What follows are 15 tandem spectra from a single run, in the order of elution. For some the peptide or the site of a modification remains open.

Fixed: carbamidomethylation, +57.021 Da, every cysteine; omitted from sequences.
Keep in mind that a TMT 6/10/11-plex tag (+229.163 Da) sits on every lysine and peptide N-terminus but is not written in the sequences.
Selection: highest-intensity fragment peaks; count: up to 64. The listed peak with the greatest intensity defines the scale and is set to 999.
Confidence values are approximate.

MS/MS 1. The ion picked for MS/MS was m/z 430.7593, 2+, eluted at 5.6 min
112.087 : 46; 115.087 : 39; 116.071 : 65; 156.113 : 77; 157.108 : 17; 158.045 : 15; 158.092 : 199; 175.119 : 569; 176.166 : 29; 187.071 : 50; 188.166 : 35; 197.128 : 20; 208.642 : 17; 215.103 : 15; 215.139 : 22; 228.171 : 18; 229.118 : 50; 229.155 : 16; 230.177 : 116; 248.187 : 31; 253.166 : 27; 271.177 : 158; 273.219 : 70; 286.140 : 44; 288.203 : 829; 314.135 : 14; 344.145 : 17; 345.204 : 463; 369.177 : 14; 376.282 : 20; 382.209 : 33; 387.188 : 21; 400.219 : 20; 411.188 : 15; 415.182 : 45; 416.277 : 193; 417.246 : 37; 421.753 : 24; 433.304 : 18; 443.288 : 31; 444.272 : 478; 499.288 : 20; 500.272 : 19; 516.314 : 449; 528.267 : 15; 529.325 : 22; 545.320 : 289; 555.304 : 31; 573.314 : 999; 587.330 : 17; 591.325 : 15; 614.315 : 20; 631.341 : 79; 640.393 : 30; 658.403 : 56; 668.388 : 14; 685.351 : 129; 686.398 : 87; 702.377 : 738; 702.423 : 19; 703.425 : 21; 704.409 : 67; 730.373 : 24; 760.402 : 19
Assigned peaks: no assignments
Best candidate: unknown

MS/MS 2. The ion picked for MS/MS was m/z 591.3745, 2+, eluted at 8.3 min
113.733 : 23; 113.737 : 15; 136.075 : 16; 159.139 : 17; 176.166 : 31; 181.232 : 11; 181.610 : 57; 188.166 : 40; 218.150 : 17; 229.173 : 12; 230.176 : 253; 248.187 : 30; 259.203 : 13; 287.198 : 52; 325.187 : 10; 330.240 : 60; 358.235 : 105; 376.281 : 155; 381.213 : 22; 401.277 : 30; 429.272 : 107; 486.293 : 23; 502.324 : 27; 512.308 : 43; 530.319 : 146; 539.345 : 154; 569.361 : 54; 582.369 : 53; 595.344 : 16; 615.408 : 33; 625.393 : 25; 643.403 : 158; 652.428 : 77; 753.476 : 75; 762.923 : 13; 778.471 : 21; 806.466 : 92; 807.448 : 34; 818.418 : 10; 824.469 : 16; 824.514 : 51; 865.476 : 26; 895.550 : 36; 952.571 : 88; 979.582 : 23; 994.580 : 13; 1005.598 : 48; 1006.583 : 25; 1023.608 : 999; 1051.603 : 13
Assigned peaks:
| m/z | ion |
|---|---|
| 376.28 | y1 |
| 539.35 | y2 |
| 652.43 | y3 |
| 753.48 | y4 |
| 824.51 | y5 |
| 895.55 | y6 |
| 287.20 | b1 |
| 358.24 | b2 |
| 429.27 | b3 |
| 530.32 | b4 |
| 643.40 | b5 |
| 806.47 | b6 |
| 512.31 | b4-H2O |
| 625.39 | b5-H2O |
| 259.20 | a1 |
| 330.24 | a2 |
| 401.28 | a3 |
| 502.32 | a4 |
| 615.41 | a5 |
| 778.47 | a6 |
| 582.37 | parent-H2O++ |
| 136.08 | immonium Y |
Best candidate: GAATLYK (probable, 95%)
Modified residues: only the fixed ones
Elemental formula: C49[13C]8H94N10[15N]2O14
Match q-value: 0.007
Source protein: Elongation factor P-like protein (yeiP, P0A6P0)
Position in protein: 34-40
Order taken from the database: none

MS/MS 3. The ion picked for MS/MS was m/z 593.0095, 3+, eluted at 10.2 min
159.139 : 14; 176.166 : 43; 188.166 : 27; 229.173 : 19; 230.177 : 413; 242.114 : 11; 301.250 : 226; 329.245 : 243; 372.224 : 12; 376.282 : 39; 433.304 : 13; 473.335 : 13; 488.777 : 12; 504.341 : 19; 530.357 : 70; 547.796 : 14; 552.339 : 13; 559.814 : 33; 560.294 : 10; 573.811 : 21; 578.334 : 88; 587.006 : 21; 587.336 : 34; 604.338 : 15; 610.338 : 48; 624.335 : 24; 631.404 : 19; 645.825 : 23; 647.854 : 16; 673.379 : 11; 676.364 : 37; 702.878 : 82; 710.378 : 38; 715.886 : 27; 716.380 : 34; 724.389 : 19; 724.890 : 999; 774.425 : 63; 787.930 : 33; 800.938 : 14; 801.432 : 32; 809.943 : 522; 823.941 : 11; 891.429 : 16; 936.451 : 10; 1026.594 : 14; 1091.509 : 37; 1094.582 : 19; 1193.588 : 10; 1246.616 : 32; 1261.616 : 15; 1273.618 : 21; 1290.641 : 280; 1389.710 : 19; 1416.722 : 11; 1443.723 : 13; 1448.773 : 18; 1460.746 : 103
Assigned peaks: no assignments
Best candidate: unassigned

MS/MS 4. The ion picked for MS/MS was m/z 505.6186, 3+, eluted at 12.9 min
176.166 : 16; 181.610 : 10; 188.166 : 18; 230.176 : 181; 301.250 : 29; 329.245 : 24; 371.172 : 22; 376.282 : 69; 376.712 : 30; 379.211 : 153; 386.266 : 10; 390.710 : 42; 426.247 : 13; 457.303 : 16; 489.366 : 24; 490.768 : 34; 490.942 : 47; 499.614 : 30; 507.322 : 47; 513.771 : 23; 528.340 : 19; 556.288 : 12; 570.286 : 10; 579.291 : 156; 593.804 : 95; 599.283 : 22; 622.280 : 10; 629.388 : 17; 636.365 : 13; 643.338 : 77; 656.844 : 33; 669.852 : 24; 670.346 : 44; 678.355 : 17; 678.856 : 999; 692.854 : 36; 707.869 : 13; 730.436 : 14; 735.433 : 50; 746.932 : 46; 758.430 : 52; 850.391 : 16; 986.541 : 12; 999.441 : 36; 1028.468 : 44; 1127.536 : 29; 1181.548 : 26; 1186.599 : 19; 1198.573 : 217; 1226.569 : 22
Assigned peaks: no assignments
Best candidate: no reliable match

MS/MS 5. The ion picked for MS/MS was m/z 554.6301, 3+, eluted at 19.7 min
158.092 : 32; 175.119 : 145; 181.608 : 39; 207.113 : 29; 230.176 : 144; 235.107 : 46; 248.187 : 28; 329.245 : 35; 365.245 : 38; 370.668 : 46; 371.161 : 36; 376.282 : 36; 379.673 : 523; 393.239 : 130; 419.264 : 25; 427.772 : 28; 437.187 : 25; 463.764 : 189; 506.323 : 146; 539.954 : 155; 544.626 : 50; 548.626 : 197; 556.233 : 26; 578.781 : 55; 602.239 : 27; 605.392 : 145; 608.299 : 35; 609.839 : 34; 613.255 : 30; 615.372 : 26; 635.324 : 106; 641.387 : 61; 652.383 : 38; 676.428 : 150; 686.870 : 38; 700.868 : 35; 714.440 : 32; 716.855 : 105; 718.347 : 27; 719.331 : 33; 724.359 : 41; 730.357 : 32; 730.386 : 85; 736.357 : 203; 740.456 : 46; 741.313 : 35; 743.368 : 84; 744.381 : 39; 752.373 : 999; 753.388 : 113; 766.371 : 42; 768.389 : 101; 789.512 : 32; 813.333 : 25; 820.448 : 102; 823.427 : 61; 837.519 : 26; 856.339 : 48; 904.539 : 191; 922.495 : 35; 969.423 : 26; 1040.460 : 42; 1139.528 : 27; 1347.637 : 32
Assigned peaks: no assignments
Best candidate: no reliable match

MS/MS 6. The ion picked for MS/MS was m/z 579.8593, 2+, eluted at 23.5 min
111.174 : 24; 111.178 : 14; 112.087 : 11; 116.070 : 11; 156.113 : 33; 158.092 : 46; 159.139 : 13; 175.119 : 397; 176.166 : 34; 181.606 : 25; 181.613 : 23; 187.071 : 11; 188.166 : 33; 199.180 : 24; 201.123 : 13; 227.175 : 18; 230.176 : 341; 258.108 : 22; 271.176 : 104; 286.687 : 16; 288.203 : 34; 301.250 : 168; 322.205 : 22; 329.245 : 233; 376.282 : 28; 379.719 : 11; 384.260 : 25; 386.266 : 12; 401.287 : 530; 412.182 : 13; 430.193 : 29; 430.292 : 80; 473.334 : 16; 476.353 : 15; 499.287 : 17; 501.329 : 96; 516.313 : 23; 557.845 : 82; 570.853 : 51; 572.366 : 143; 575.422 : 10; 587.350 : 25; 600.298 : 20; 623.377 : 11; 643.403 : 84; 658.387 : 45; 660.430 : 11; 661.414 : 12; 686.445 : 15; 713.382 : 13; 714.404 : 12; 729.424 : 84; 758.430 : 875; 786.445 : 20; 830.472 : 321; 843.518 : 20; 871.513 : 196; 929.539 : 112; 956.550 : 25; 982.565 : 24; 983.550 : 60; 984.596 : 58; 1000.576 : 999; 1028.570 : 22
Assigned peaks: no assignments
Best candidate: unknown

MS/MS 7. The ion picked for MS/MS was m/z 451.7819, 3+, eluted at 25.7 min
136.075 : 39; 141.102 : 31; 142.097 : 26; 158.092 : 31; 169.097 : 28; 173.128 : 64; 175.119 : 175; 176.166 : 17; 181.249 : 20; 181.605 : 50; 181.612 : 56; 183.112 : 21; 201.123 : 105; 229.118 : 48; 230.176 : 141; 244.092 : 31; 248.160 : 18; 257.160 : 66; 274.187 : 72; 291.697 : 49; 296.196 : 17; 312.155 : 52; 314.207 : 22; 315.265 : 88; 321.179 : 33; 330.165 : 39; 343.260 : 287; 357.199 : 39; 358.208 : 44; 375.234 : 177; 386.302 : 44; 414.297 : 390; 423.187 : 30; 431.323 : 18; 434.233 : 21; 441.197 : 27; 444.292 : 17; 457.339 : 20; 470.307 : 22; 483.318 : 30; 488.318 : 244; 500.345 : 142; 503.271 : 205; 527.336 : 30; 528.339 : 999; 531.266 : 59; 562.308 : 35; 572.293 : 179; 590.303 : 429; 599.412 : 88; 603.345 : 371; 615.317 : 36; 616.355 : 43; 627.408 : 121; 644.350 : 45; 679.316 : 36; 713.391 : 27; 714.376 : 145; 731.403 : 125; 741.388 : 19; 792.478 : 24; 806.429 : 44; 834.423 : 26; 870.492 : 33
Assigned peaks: no assignments
Best candidate: unassigned

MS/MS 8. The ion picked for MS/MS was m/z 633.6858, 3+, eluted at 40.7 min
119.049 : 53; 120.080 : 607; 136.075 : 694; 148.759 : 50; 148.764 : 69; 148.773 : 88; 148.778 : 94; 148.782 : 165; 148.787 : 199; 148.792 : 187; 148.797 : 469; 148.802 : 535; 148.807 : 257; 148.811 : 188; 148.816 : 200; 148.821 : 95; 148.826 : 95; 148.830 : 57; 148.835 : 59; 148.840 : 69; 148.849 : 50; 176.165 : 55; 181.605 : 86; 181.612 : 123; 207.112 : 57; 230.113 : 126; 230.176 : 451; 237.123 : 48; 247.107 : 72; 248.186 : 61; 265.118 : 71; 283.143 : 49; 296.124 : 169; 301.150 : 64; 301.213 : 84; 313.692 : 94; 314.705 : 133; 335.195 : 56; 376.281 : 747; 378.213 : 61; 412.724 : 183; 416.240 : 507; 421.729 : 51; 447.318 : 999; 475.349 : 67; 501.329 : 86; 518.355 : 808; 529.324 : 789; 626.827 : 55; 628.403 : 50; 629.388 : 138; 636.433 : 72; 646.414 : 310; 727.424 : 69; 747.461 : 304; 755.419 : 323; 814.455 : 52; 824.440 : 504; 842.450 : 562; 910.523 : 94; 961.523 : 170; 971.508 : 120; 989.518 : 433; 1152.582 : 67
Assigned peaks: no assignments
Best candidate: no peptide assigned

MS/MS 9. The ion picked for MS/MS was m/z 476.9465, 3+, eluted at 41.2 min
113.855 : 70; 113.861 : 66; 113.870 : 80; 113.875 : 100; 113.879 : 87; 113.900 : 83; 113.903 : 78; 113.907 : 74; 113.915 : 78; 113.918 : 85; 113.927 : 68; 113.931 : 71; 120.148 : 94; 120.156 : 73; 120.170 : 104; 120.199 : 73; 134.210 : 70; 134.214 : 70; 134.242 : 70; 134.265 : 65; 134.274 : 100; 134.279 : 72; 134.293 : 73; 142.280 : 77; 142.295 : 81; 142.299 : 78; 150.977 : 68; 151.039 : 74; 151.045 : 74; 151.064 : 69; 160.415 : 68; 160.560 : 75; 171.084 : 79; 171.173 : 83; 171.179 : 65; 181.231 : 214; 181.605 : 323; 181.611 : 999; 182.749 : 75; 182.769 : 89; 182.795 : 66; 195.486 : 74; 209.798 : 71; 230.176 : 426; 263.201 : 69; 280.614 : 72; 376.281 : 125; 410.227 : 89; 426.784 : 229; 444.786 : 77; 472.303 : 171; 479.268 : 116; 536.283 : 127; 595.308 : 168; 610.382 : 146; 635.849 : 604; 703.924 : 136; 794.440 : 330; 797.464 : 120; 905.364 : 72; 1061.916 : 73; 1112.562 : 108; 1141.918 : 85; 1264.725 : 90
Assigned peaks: no assignments
Best candidate: no confident match

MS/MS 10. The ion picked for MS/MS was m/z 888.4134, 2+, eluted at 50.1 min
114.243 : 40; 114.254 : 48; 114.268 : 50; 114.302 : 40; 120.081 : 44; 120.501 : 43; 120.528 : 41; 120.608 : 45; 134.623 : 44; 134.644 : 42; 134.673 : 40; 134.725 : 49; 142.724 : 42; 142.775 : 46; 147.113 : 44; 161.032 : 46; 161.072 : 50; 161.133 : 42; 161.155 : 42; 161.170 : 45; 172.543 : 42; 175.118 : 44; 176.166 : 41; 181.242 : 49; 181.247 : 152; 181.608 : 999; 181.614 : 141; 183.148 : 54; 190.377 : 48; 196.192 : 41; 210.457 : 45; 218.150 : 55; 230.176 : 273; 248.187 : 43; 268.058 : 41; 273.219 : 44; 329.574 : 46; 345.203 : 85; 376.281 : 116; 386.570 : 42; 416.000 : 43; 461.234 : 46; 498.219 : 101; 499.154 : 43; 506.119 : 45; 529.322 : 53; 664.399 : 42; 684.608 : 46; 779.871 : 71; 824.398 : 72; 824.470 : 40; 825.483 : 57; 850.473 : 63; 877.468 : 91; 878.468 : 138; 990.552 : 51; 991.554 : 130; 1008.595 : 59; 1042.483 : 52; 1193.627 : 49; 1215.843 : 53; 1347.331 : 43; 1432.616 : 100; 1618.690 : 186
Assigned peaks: no assignments
Best candidate: no peptide assigned

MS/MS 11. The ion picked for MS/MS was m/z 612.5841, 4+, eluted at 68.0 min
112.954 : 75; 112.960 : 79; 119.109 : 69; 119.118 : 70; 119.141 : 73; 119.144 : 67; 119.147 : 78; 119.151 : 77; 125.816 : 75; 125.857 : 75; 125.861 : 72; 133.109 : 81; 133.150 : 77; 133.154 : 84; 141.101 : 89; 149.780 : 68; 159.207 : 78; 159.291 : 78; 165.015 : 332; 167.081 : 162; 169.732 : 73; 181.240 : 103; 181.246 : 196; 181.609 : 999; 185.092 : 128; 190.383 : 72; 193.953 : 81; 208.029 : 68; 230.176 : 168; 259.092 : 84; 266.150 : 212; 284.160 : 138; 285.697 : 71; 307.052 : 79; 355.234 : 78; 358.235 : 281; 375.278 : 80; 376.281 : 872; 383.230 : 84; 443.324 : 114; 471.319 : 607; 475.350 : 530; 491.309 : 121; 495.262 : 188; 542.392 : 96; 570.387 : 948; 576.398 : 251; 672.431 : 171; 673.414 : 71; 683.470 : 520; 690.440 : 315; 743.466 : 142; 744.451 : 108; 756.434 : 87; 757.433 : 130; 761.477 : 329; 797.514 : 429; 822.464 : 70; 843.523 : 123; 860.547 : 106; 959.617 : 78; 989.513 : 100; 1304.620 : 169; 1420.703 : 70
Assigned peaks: no assignments
Best candidate: not identified

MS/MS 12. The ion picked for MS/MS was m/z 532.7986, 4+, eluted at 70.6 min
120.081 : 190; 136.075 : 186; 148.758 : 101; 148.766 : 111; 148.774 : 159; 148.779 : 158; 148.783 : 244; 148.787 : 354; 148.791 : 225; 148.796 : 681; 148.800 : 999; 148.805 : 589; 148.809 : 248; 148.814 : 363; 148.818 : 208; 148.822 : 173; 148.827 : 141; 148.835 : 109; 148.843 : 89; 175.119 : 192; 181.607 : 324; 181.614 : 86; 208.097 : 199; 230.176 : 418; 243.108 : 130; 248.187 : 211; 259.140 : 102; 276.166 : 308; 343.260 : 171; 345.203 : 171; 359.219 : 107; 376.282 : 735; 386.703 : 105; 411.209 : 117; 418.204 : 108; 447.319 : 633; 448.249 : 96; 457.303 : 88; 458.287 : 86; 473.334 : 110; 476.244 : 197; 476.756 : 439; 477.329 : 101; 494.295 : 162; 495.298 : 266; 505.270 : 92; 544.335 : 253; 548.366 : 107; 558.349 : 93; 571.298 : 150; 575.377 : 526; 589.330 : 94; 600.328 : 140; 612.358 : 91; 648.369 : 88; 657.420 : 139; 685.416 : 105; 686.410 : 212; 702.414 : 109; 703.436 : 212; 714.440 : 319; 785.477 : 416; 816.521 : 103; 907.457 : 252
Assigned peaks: no assignments
Best candidate: not identified

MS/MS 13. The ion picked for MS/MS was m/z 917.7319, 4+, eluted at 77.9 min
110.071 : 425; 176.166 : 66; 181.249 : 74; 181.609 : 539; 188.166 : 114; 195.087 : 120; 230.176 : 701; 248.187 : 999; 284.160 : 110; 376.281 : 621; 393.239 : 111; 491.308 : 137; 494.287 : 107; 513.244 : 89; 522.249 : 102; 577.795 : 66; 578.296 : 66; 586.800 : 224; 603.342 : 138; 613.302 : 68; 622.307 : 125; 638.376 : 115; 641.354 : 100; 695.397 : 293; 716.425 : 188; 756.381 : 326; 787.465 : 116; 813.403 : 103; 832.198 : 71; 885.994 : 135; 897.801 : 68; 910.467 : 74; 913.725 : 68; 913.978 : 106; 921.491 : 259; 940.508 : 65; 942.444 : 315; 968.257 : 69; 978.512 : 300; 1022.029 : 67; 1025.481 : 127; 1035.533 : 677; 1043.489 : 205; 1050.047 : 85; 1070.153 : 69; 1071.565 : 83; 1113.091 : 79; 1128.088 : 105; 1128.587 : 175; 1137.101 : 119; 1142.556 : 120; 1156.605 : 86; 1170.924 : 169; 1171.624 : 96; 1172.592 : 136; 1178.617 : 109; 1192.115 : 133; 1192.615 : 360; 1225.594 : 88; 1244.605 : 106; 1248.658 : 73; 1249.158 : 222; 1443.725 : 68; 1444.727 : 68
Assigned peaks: no assignments
Best candidate: unknown

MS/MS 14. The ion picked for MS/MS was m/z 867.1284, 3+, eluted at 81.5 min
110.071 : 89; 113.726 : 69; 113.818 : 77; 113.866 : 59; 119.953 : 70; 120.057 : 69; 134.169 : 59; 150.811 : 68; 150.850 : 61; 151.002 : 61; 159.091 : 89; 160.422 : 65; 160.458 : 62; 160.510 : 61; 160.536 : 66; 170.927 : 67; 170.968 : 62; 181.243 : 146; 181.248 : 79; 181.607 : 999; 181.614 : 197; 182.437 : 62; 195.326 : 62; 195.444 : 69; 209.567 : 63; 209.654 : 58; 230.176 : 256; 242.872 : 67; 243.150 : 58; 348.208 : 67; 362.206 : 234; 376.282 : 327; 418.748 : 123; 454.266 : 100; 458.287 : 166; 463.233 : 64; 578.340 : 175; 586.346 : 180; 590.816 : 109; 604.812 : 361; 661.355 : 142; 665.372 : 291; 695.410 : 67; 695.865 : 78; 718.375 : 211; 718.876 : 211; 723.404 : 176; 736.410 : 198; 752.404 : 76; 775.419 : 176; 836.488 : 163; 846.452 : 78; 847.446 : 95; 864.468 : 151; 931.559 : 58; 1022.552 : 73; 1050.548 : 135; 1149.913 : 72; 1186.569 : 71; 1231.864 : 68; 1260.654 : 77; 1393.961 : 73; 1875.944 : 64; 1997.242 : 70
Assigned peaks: no assignments
Best candidate: not identified

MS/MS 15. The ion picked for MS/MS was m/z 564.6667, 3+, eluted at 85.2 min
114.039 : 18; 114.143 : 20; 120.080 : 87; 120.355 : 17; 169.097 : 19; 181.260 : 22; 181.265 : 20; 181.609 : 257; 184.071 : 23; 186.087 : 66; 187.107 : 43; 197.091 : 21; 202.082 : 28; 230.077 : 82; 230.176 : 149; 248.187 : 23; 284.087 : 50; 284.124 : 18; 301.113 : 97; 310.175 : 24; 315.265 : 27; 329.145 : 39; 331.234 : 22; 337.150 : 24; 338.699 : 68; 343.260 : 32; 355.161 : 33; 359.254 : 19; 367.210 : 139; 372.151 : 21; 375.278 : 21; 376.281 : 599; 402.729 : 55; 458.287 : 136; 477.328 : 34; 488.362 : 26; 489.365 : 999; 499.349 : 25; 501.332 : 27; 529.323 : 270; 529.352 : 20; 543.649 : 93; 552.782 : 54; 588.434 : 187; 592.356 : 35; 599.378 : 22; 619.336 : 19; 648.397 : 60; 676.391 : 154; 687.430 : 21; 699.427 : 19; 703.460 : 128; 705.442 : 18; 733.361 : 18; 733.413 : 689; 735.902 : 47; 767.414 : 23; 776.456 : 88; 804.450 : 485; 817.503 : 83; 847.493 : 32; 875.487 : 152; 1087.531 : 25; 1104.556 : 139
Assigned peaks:
| m/z | ion |
|---|---|
| 376.28 | y1 |
| 489.37 | y2 |
| 588.43 | y3 |
| 343.26 | b1 |
| 458.29 | b2 |
| 1104.56 | b7 |
| 552.78 | b7++ |
| 359.25 | y1-NH3 |
| 1087.53 | b7-NH3 |
| 315.27 | a1 |
Best candidate: IDNMRNMVLK (favoured, 70%)

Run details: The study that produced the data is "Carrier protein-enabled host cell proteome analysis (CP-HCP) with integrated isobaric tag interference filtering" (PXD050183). The sample analysed here came from Escherichia coli. Conditions of this sample: strain: DH5-alpha; material: cell lysate digest; medium: LB broth. enzyme=trypsin. Fragmentation: HCD; instrument: Orbitrap Fusion.